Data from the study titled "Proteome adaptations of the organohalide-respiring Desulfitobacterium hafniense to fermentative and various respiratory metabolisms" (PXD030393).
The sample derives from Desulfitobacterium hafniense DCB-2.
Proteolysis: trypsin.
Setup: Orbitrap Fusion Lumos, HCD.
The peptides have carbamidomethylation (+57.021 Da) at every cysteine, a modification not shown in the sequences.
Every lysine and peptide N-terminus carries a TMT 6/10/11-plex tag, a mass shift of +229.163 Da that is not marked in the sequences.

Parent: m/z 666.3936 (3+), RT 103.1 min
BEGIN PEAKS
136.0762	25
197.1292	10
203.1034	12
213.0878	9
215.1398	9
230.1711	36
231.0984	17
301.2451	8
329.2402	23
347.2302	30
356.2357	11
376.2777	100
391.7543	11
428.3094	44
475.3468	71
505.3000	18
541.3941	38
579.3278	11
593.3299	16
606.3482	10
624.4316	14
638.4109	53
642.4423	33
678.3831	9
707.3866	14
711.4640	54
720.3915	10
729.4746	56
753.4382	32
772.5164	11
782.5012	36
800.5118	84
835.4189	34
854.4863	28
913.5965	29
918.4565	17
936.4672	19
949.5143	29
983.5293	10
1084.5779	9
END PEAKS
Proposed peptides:
1. VVLTSALTETDYVK [firm]
PTMs: only the fixed ones; Precursor mass error: +4.6 ppm; Backbone bonds with an ion: 13 of 13; Order taken from the database: none
Annotated peaks: 376.2777 -> y1 +K | 475.3468 -> y2 +V | 638.4109 -> y3 +Y | 753.4382 -> y4 +D | 854.4863 -> y5 +T | 983.5293 -> y6 +E | 1084.5779 -> y7 +T | 329.2402 -> b1 +V | 428.3094 -> b2 +V | 541.3941 -> b3 +L | 642.4423 -> b4 +T | 729.4746 -> b5 +S | 800.5118 -> b6 +A | 913.5965 -> b7 +L | 624.4316 -> b4-H2O | 711.4640 -> b5-H2O | 782.5012 -> b6-H2O | 301.2451 -> a1 | 772.5164 -> a6 | 197.1292 -> internal LT-H2O | 203.1034 -> internal TE-CO | 213.0878 -> internal TE-H2O | 215.1398 -> internal LT | 231.0984 -> internal TE | 136.0762 -> Y immonium | 230.1711 -> intact tag